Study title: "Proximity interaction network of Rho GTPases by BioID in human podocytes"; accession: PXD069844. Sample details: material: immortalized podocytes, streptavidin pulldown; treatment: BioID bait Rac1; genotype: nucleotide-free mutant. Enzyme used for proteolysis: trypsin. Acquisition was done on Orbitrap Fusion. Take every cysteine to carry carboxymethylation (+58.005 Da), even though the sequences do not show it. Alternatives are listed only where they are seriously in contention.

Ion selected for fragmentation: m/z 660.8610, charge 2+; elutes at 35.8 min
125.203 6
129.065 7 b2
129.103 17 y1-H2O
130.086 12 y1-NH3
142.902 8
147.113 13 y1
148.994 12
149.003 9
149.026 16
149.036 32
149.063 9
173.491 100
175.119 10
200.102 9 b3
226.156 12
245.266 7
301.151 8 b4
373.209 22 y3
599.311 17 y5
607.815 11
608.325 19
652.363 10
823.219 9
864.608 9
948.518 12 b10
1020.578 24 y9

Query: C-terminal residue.
K = lysine.

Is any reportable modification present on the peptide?
No modification to report.

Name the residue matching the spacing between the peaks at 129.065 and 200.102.
Delta = 71.037; match: alanine (A) (residue mass 71.037).

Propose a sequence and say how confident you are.
GAATPKPVPEPEK
Confidence: very high, 99%

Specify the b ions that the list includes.
b2, b3, b4 and b10.